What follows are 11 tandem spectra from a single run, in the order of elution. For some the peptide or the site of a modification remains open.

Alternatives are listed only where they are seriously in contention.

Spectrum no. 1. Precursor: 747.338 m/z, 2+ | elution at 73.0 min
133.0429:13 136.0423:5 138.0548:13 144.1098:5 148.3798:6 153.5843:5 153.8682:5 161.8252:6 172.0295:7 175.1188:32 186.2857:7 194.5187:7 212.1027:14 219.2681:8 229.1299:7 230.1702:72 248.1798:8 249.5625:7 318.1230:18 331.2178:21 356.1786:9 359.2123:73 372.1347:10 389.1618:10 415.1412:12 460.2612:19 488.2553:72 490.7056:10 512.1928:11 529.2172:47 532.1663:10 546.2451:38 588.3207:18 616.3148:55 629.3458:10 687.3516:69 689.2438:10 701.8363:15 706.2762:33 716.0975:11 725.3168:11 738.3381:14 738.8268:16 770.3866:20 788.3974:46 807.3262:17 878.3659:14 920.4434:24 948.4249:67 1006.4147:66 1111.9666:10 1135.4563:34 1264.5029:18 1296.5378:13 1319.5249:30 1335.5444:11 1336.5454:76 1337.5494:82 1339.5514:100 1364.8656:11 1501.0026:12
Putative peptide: (tmt)-EEQATC(cam)PNC(cam)R
Confidence in the match: secure, 99%
Chemical formula: C55[13C]4H97N18[15N]O22S2
Calculated monoisotopic mass: 1492.6602 Da
Bond coverage: 7 of 9
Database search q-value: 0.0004
Neutral mass: 1492.661 Da
Peak labels: 133.0429 = C(cam) immonium; 175.1188 = y1; 212.1027 = internal PN; 230.1702 = tag ion; 318.1230 = y2-NH3; 331.2178 = a1; 359.2123 = b1; 372.1347 = internal C(cam)PN; 460.2612 = a2; 488.2553 = b2; 529.2172 = y4-NH3; 532.1663 = internal C(cam)PNC(cam); 546.2451 = y4; 588.3207 = a3; 616.3148 = b3; 687.3516 = b4; 689.2438 = y5-NH3; 706.2762 = y5; 738.3381 = prec-H2O 2+; 738.8268 = prec-NH3 2+; 770.3866 = b5-H2O; 788.3974 = b5; 807.3262 = y6; 878.3659 = y7; 948.4249 = b6; 1006.4147 = y8; 1135.4563 = y9

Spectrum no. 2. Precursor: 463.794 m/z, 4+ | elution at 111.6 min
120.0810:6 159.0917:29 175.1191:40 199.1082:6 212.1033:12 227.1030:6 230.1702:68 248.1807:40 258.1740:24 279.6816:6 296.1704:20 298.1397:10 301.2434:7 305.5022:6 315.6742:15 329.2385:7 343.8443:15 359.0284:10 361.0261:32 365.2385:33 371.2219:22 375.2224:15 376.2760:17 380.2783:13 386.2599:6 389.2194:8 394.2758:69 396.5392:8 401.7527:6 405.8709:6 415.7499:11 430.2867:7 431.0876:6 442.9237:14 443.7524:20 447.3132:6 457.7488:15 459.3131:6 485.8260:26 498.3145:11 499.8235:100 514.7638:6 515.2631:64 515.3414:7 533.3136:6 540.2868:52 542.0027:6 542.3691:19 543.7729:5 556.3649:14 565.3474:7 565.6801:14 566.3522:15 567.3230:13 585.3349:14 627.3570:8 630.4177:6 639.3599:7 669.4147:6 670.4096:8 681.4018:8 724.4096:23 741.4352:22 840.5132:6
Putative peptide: (tmt)-VTK(tmt)PNIPEAIRR
Confidence in the match: secure, 99%
Chemical formula: C77[13C]8H148N22[15N]2O21
Calculated monoisotopic mass: 1851.1460 Da
Bond coverage: 7 of 11
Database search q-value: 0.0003
Neutral mass: 1851.147 Da
Peak labels: 175.1191 = y1; 230.1702 = tag ion; 258.1740 = y4 2+; 298.1397 = internal PEA; 301.2434 = a1; 329.2385 = b1; 371.2219 = y6 2+; 394.2758 = b3 2+; 430.2867 = b2; 498.3145 = y4-NH3; 499.8235 = b5 2+; 515.3414 = y4; 533.3136 = y9 2+; 556.3649 = b6 2+; 567.3230 = internal PEAIR; 627.3570 = y5-NH3; 669.4147 = b8 2+; 670.4096 = internal TK(tmt)PN; 724.4096 = y6-NH3; 741.4352 = y6

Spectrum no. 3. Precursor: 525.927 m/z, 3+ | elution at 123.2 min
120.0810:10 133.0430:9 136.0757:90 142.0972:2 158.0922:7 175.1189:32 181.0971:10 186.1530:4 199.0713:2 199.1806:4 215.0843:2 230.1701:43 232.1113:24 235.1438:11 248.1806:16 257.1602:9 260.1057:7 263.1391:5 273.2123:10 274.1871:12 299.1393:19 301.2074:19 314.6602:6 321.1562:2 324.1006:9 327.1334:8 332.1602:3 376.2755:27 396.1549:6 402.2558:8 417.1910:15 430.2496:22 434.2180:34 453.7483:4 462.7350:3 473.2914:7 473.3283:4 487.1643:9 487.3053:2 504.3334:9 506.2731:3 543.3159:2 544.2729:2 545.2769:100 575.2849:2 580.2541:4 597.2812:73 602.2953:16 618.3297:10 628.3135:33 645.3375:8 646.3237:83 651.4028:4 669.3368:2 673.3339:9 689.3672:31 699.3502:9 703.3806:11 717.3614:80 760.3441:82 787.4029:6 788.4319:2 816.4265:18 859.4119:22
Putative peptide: (tmt)-AEDTAVYYC(cam)VR
Confidence in the match: secure, 99%
Chemical formula: C66[13C]4H107N16[15N]O22S
Calculated monoisotopic mass: 1574.7602 Da
Bond coverage: 10 of 10
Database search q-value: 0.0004
Neutral mass: 1574.759 Da
Peak labels: 133.0430 = C(cam) immonium; 136.0757 = Y immonium; 158.0922 = y1-NH3; 175.1189 = y1; 230.1701 = tag ion; 232.1113 = internal C(cam)V-CO; 235.1438 = internal VY-CO; 257.1602 = y2-NH3; 260.1057 = internal C(cam)V; 263.1391 = internal VY; 273.2123 = a1; 274.1871 = y2; 299.1393 = internal YY-CO; 301.2074 = b1; 324.1006 = internal YC(cam); 327.1334 = internal YY; 402.2558 = a2; 417.1910 = y3-NH3; 430.2496 = b2; 434.2180 = y3; 487.1643 = internal YYC(cam); 545.2769 = b3; 580.2541 = y4-NH3; 597.2812 = y4; 618.3297 = a4; 628.3135 = b4-H2O; 646.3237 = b4; 689.3672 = a5; 699.3502 = b5-H2O; 717.3614 = b5; 760.3441 = y5; 788.4319 = a6; 816.4265 = b6; 859.4119 = y6

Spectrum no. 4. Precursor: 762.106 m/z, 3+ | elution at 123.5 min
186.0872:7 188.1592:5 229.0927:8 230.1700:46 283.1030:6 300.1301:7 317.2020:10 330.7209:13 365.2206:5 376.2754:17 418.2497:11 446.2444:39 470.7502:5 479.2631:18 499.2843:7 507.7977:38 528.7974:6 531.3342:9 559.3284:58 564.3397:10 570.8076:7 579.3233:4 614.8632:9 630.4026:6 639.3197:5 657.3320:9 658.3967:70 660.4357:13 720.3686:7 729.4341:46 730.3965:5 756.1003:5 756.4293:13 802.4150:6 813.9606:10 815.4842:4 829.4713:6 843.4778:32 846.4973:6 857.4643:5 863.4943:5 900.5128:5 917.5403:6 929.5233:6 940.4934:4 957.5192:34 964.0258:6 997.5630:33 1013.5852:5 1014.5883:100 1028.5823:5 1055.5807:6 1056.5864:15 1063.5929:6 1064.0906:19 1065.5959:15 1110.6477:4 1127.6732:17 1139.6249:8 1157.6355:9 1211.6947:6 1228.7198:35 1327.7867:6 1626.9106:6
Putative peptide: (tmt)-SELVANNVTLPAGEQRK(tmt)
Confidence in the match: secure, 99%
Chemical formula: C93[13C]8H172N26[15N]2O31
Calculated monoisotopic mass: 2283.2952 Da
Bond coverage: 14 of 16
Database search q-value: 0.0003
Neutral mass: 2283.296 Da
Peak labels: 186.0872 = internal AN; 229.0927 = internal NN; 230.1700 = tag ion; 300.1301 = internal ANN; 317.2020 = b1; 330.7209 = y3 2+; 376.2754 = y1; 418.2497 = a2; 446.2444 = b2; 499.2843 = y7-NH3 2+; 507.7977 = y7 2+; 531.3342 = a3; 559.3284 = b3; 564.3397 = y8 2+; 614.8632 = y9 2+; 630.4026 = a4; 639.3197 = internal PAGEQR; 658.3967 = b4; 660.4357 = y3; 729.4341 = b5; 756.1003 = prec-H2O 3+; 756.4293 = prec-NH3 3+; 813.9606 = y13 2+; 815.4842 = a6; 829.4713 = y5-NH3; 843.4778 = b6; 846.4973 = y5; 863.4943 = y14 2+; 900.5128 = y6-NH3; 917.5403 = y6; 929.5233 = a7; 940.4934 = b7-NH3; 957.5192 = b7; 997.5630 = y7-NH3; 1014.5883 = y7; 1056.5864 = b8; 1110.6477 = y8-NH3; 1127.6732 = y8; 1139.6249 = b9-H2O; 1157.6355 = b9; 1211.6947 = y9-NH3; 1228.7198 = y9; 1327.7867 = y10; 1626.9106 = y13

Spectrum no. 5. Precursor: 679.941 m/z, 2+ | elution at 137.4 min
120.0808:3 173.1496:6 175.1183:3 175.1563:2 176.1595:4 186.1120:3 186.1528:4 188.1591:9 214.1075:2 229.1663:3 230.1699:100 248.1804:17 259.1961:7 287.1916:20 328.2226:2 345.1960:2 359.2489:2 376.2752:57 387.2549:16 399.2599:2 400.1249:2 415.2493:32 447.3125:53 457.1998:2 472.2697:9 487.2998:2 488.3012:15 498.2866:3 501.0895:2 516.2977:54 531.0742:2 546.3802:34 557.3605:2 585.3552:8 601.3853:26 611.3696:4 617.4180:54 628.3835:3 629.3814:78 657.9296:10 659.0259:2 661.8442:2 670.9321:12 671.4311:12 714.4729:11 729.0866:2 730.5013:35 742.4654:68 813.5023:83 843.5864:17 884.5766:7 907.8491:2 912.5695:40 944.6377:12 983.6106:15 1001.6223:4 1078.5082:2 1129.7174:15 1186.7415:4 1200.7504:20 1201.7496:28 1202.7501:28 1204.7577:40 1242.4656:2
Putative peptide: (tmt)-GQTLLAVAK(tmt)
Confidence in the match: secure, 99%
Chemical formula: C56[13C]8H113N13[15N]2O16
Calculated monoisotopic mass: 1357.8699 Da
Bond coverage: 8 of 8
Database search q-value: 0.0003
Neutral mass: 1357.867 Da
Peak labels: 230.1699 = tag ion; 259.1961 = a1; 287.1916 = b1; 328.2226 = internal TLL; 359.2489 = y1-NH3; 376.2752 = y1; 387.2549 = a2; 399.2599 = internal TLLA; 415.2493 = b2; 447.3125 = y2; 488.3012 = a3; 498.2866 = b3-H2O; 516.2977 = b3; 546.3802 = y3; 601.3853 = a4; 611.3696 = b4-H2O; 617.4180 = y4; 629.3814 = b4; 670.9321 = prec-H2O 2+; 671.4311 = prec-NH3 2+; 714.4729 = a5; 730.5013 = y5; 742.4654 = b5; 813.5023 = b6; 843.5864 = y6; 884.5766 = a7; 912.5695 = b7; 944.6377 = y7; 983.6106 = b8

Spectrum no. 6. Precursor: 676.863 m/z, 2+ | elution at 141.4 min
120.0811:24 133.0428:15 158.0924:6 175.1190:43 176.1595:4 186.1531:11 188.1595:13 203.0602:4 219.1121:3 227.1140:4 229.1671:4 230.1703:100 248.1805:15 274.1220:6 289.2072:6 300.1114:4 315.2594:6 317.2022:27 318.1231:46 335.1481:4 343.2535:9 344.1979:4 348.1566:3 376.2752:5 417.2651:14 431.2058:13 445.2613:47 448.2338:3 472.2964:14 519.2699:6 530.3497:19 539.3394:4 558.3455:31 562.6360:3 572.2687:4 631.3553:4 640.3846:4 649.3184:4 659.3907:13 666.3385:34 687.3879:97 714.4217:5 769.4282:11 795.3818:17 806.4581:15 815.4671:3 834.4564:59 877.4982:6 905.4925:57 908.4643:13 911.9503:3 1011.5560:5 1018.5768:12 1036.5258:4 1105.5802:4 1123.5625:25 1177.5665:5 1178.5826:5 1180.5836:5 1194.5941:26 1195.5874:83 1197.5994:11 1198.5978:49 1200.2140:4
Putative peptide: (tmt)-SQIEFALC(cam)R
Confidence in the match: secure, 99%
Chemical formula: C56[13C]4H98N15[15N]O17S
Calculated monoisotopic mass: 1351.7121 Da
Bond coverage: 8 of 8
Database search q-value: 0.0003
Neutral mass: 1351.711 Da
Peak labels: 120.0811 = F immonium; 133.0428 = C(cam) immonium; 158.0924 = y1-NH3; 175.1190 = y1; 219.1121 = internal FA; 230.1703 = tag ion; 274.1220 = internal LC(cam); 289.2072 = a1; 317.2022 = b1; 318.1231 = y2-NH3; 335.1481 = y2; 348.1566 = internal EFA; 417.2651 = a2; 431.2058 = y3-NH3; 445.2613 = b2; 448.2338 = y3; 519.2699 = y4; 530.3497 = a3; 558.3455 = b3; 649.3184 = y5-NH3; 659.3907 = a4; 666.3385 = y5; 687.3879 = b4; 795.3818 = y6; 806.4581 = a5; 834.4564 = b5; 877.4982 = a6; 905.4925 = b6; 908.4643 = y7; 1018.5768 = b7; 1036.5258 = y8
Likely also present: (tmt)-IELETYK(tmt) (2+), giving 376.2752 = y1; 472.2964 = b2; 539.3394 = y2; 640.3846 = y3; 714.4217 = b4; 769.4282 = y4; 815.4671 = b5; 1011.5560 = y6

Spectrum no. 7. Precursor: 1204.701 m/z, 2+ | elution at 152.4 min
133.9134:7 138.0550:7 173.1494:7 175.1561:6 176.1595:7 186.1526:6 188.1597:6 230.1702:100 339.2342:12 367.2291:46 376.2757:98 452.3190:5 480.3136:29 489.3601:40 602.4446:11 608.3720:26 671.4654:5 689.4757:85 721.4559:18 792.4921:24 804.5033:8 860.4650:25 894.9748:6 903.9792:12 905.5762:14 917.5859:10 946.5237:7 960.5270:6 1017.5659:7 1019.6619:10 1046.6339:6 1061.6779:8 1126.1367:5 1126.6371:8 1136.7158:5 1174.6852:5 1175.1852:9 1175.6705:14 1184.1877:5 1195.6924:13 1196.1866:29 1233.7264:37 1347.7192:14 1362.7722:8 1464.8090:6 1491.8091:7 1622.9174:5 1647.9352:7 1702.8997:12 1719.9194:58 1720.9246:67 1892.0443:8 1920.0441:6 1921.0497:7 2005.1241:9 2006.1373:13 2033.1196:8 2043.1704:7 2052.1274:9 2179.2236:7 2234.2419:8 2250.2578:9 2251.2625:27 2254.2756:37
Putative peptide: (tmt)-HLQLAIRGDEELDSLIK(tmt)
Confidence in the match: secure, 99%
Chemical formula: C101[13C]8H184N26[15N]2O32
Calculated monoisotopic mass: 2407.3841 Da
Bond coverage: 15 of 16
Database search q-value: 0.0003
Neutral mass: 2407.387 Da
Peak labels: 230.1702 = tag ion; 339.2342 = a1; 367.2291 = b1; 376.2757 = y1; 452.3190 = a2; 480.3136 = b2; 489.3601 = y2; 602.4446 = y3; 608.3720 = b3; 671.4654 = y4-H2O; 689.4757 = y4; 721.4559 = b4; 792.4921 = b5; 804.5033 = y5; 860.4650 = b13 2+; 894.9748 = b14-H2O 2+; 903.9792 = b14 2+; 905.5762 = b6; 917.5859 = y6; 960.5270 = b15 2+; 1046.6339 = y7; 1061.6779 = b7; 1175.6705 = y8; 1195.6924 = prec-H2O 2+; 1196.1866 = prec-NH3 2+; 1233.7264 = b9; 1347.7192 = y10; 1362.7722 = b10; 1491.8091 = b11; 1702.8997 = b13-NH3; 1719.9194 = b13; 1720.9246 = b13 isotope; 1892.0443 = a15; 1920.0441 = b15; 1921.0497 = b15 isotope; 2005.1241 = a16; 2006.1373 = a16 isotope; 2033.1196 = b16

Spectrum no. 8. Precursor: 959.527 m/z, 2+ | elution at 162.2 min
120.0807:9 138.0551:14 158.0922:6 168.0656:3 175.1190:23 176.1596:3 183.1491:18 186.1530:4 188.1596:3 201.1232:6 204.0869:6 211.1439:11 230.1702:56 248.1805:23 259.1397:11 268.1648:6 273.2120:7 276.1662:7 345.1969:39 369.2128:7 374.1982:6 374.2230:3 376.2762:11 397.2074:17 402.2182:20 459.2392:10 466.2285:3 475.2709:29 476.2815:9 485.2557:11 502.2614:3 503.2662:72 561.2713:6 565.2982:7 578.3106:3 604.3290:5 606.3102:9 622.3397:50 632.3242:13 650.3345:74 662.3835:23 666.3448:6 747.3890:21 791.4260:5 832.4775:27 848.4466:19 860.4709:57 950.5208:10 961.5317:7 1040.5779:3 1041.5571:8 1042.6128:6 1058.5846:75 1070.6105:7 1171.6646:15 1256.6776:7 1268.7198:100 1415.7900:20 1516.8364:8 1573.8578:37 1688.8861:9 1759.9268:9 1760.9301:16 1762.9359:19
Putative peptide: (tmt)-DGTFPLPIGESVTVTR
Confidence in the match: secure, 99%
Chemical formula: C83[13C]4H141N20[15N]O27
Calculated monoisotopic mass: 1917.0410 Da
Bond coverage: 13 of 15
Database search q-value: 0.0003
Neutral mass: 1917.039 Da
Peak labels: 120.0807 = F immonium; 158.0922 = y1-NH3; 175.1190 = y1; 183.1491 = internal PL-CO; 201.1232 = internal VT; 211.1439 = internal PL; 230.1702 = tag ion; 259.1397 = y2-NH3; 268.1648 = internal PIG; 276.1662 = y2; 345.1969 = b1; 374.2230 = a2; 397.2074 = internal PIGE; 402.2182 = b2; 475.2709 = a3; 476.2815 = y4; 485.2557 = b3-H2O; 503.2662 = b3; 622.3397 = a4; 632.3242 = b4-H2O; 650.3345 = b4; 662.3835 = y6; 747.3890 = b5; 791.4260 = y7; 832.4775 = a6; 848.4466 = y8; 860.4709 = b6; 950.5208 = prec-H2O 2+; 961.5317 = y9; 1040.5779 = y10-H2O; 1041.5571 = y10-NH3; 1042.6128 = a8; 1058.5846 = y10; 1070.6105 = b8; 1171.6646 = y11; 1256.6776 = b10; 1268.7198 = y12; 1415.7900 = y13; 1516.8364 = y14; 1573.8578 = y15

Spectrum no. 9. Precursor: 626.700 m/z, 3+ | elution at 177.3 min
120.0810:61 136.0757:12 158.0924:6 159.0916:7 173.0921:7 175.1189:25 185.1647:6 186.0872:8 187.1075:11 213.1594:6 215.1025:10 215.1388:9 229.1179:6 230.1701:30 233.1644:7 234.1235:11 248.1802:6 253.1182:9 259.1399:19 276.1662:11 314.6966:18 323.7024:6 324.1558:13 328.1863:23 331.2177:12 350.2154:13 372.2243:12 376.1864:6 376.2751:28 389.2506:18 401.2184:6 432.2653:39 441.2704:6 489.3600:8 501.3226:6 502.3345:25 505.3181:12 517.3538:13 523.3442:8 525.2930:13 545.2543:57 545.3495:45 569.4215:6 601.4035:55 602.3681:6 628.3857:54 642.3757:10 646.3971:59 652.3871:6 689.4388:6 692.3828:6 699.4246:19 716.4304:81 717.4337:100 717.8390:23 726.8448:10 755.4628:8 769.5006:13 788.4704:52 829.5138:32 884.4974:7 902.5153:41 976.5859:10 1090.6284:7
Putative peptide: (tmt)-TTITAANFIDVIITR
Confidence in the match: secure, 99%
Chemical formula: C82[13C]4H145N20[15N]O25
Calculated monoisotopic mass: 1877.0825 Da
Bond coverage: 14 of 14
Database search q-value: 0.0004
Neutral mass: 1877.078 Da
Peak labels: 120.0810 = F immonium; 158.0924 = y1-NH3; 173.0921 = internal TA; 175.1189 = y1; 185.1647 = internal VI-CO; 186.0872 = internal AN; 187.1075 = internal DV-CO; 213.1594 = internal VI; 215.1025 = internal DV; 215.1388 = internal TI; 229.1179 = internal ID; 230.1701 = tag ion; 259.1399 = y2-NH3; 276.1662 = y2; 328.1863 = internal IDV; 331.2177 = b1; 372.2243 = y3-NH3; 376.1864 = internal FID; 389.2506 = y3; 432.2653 = b2; 441.2704 = internal IDVI; 502.3345 = y4; 517.3538 = a3; 545.3495 = b3; 601.4035 = y5; 628.3857 = b4-H2O; 646.3971 = b4; 689.4388 = a5; 699.4246 = b5-H2O; 716.4304 = y6; 717.4337 = b5; 788.4704 = b6; 829.5138 = y7; 884.4974 = b7-H2O; 902.5153 = b7; 976.5859 = y8; 1090.6284 = y9

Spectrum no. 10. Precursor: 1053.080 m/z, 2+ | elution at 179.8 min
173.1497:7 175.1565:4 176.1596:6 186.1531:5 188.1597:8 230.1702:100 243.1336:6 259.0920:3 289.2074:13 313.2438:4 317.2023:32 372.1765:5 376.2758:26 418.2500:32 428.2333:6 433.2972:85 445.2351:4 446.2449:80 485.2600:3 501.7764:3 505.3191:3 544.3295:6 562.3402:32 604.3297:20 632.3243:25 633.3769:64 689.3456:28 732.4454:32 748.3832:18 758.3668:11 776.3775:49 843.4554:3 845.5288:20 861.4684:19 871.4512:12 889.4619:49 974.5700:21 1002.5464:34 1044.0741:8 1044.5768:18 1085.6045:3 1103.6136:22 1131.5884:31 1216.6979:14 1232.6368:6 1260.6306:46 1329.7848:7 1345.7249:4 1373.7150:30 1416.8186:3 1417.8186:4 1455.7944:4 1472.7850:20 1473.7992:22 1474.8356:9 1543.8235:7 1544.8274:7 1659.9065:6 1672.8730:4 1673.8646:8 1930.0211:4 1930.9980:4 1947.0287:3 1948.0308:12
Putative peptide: (tmt)-SEWGSLLEELVAEGK(tmt)
Confidence in the match: secure, 99%
Chemical formula: C89[13C]8H155N19[15N]2O30
Calculated monoisotopic mass: 2104.1458 Da
Bond coverage: 14 of 14
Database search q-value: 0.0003
Neutral mass: 2104.145 Da
Peak labels: 230.1702 = tag ion; 243.1336 = internal LE; 259.0920 = internal EE; 289.2074 = a1; 317.2023 = b1; 372.1765 = internal LEE; 376.2758 = y1; 418.2500 = a2; 428.2333 = b2-H2O; 433.2972 = y2; 446.2449 = b2; 485.2600 = internal LLEE; 544.3295 = y3-H2O; 562.3402 = y3; 604.3297 = a3; 632.3243 = b3; 633.3769 = y4; 689.3456 = b4; 732.4454 = y5; 748.3832 = a5; 758.3668 = b5-H2O; 776.3775 = b5; 845.5288 = y6; 861.4684 = a6; 871.4512 = b6-H2O; 889.4619 = b6; 974.5700 = y7; 1002.5464 = b7; 1044.0741 = prec-H2O 2+; 1044.5768 = prec-NH3 2+; 1085.6045 = y8-H2O; 1103.6136 = y8; 1131.5884 = b8; 1216.6979 = y9; 1232.6368 = a9; 1260.6306 = b9; 1329.7848 = y10; 1345.7249 = a10; 1373.7150 = b10; 1416.8186 = y11; 1417.8186 = y11 isotope; 1472.7850 = b11; 1473.7992 = b11 isotope; 1543.8235 = b12; 1544.8274 = b12 isotope; 1659.9065 = y13; 1672.8730 = b13; 1673.8646 = b13 isotope

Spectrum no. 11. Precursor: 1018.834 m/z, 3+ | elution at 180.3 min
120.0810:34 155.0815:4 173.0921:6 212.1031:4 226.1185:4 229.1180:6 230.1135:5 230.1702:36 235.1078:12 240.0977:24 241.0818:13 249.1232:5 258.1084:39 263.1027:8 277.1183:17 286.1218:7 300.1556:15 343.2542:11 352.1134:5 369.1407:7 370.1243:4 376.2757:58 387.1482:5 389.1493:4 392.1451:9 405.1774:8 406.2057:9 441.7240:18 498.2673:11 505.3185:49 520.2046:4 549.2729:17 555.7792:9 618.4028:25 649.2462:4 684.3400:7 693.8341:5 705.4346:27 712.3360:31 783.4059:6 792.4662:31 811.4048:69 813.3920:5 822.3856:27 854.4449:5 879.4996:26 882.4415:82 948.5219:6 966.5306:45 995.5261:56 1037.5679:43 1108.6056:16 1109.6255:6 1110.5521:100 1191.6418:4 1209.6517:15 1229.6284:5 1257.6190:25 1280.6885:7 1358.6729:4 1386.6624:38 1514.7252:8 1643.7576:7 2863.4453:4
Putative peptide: (tmt)-LC(cam)YVALDFEQEM(ox)AMAASSSSLEK(tmt)
Confidence in the match: uncertain, 50%
Alternatives: (tmt)-LC(cam)YVALDFEQEMAM(ox)AASSSSLEK(tmt) (uncertain, 40%)
The doubt is over which residue is modified.
Neutral mass: 3053.480 Da
Peak labels for the leading candidate: 120.0810 = F immonium; 212.1031 = internal AAS-H2O; 230.1135 = internal AAS; 230.1702 = tag ion; 300.1556 = internal ALD; 343.2542 = b1; 369.1407 = internal EQE-H2O; 376.2757 = y1; 387.1482 = internal EQE; 392.1451 = internal DFE; 405.1774 = internal FEQ; 505.3185 = y2; 520.2046 = internal DFEQ; 618.4028 = y3; 705.4346 = y4; 792.4662 = y5; 879.4996 = y6; 948.5219 = y7-H2O; 966.5306 = y7; 1037.5679 = y8; 1108.6056 = y9

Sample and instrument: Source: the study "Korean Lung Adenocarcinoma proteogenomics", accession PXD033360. This sample is of Homo sapiens origin. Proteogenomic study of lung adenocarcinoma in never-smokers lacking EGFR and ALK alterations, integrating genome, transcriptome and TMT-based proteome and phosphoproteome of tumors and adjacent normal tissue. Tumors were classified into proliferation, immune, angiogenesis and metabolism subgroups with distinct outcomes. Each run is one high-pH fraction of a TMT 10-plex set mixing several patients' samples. Conditions of this sample: material: lung tissue; clinical group: never-smoker lung adenocarcinoma without EGFR or ALK alteration; extract: tryptic peptides, high-pH reversed-phase fraction, global proteome; fraction: 20. Digestion: trypsin. MS2 spectra: HCD, acquired on Q Exactive.